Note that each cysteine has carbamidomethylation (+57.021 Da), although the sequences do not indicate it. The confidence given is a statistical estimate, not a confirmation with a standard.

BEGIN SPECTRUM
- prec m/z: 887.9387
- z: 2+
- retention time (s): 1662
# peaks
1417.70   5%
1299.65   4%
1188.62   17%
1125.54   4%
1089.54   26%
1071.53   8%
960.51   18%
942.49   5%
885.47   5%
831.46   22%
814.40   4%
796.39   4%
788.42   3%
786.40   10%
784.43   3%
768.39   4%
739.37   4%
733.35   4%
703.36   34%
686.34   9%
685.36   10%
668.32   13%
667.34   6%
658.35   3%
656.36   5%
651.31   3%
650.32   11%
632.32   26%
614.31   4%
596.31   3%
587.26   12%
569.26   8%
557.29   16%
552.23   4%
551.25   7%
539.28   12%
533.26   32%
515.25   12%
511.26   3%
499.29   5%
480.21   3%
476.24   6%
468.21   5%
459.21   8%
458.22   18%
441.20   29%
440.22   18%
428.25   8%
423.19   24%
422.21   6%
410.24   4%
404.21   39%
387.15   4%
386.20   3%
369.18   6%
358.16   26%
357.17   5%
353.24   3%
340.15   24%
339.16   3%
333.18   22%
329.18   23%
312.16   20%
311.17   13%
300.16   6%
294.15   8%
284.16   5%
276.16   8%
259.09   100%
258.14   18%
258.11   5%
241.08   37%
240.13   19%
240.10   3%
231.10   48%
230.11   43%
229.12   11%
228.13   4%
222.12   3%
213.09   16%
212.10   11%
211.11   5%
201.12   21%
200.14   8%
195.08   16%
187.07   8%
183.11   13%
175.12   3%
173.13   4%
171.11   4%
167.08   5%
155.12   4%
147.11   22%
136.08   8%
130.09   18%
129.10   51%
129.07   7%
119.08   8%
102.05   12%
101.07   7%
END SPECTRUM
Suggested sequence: EEVTQVEEKAVEAGEK, 99%
Modified residues: none | Chemical formula: C74H123N19O31 | Monoisotopic mass: 1773.8632 Da | Precursor error: -0.2 ppm | Intensity explained: 76% | Cleavages seen: 14 of 15
Annotated peaks:
| m/z | ion |
|---|---|
| 101.07 | imm(Q) |
| 102.05 | a1 |
| 129.07 | int. AG |
| 129.10 | y1-18 |
| 130.09 | y1-17 |
| 147.11 | y1 |
| 171.11 | int. AV |
| 173.13 | int. VT-28 |
| 183.11 | int. VT-18 |
| 187.07 | int. GE |
| 200.14 | int. KA |
| 201.12 | int. VT |
| 211.11 | int. EV-18 |
| 212.10 | int. TQ-18 |
| 228.13 | int. QV |
| 229.12 | int. EV |
| 230.11 | int. TQ |
| 231.10 | a2 |
| 241.08 | b2-18 |
| 258.11 | int. EAG |
| 258.14 | y2-18 |
| 259.09 | b2 |
| 276.16 | y2 |
| 300.16 | int. AVE |
| 311.17 | int. VTQ-18 |
| 329.18 | int. VTQ |
| 333.18 | y3 |
| 340.15 | b3-18 |
| 357.17 | int. QVE |
| 358.16 | b3 |
| 386.20 | y4-18 |
| 404.21 | y4 |
| 428.25 | int. VTQV |
| 441.20 | b4-18 |
| 458.22 | int. EVTQ |
| 459.21 | b4 |
| 515.25 | y5-18 |
| 533.26 | y5 |
| 569.26 | b5-18 |
| 587.26 | b5 |
| 614.31 | y6-18 |
| 632.32 | y6 |
| 650.32 | y12-17(2+) |
| 668.32 | b6-18 |
| 685.36 | y7-18 |
| 686.34 | b6 |
| 703.36 | y7 |
| 814.40 | y15-18(2+) |
| 831.46 | y8 |
| 942.49 | y9-18 |
| 960.51 | y9 |
| 1071.53 | y10-18 |
| 1089.54 | y10 |
| 1125.54 | b10-18 |
| 1188.62 | y11 |
| 1299.65 | y12-17 |
| 1417.70 | y13 |

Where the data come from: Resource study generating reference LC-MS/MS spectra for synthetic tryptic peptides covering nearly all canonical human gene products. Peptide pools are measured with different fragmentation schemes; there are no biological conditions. Experimental condition: run type: standard. Fragmentation: HCD. Sample: chemically synthesised peptides.